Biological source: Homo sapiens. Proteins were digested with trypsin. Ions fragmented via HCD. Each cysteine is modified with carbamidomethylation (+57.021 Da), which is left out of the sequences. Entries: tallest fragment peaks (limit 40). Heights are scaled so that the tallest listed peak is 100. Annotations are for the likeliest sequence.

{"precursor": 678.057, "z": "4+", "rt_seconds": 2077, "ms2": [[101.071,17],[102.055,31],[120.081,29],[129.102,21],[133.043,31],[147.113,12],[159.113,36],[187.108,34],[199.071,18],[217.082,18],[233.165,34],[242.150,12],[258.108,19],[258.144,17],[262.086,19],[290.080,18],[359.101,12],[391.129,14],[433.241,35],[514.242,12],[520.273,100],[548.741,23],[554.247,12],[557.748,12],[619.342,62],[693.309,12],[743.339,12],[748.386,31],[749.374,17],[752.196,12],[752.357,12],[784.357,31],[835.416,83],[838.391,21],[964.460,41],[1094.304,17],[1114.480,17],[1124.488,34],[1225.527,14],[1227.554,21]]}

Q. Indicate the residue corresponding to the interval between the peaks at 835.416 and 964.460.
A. Taking the difference yields 129.044, in agreement with glutamate (E), residue mass 129.043.

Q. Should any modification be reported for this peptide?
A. Negative.

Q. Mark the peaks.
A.
147.113 → y1
433.241 → y4
520.273 → y5
619.342 → y6
748.386 → y7
835.416 → y8
964.460 → y9
1124.488 → y10
1225.527 → y11
187.108 → b2
784.357 → b9
1114.480 → b12
557.748 → b12(2+)
129.102 → y1-18
258.144 → y2-17
548.741 → b12-18(2+)
159.113 → a2
199.071 → ES-18 internal
217.082 → ES internal
242.150 → LQ internal
258.108 → QE internal
262.086 → TC internal
290.080 → CE internal
391.129 → ETC internal
101.071 → imm. Q
102.055 → imm. E
133.043 → imm. C(cam)

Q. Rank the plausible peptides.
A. VSGGSTHGTWGSLQETCESEVSGTQK
Confidence in the match: very high
Next best: none close

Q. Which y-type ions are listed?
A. y1, y4, y5, y6, y7, y8, y9, y10 and y11.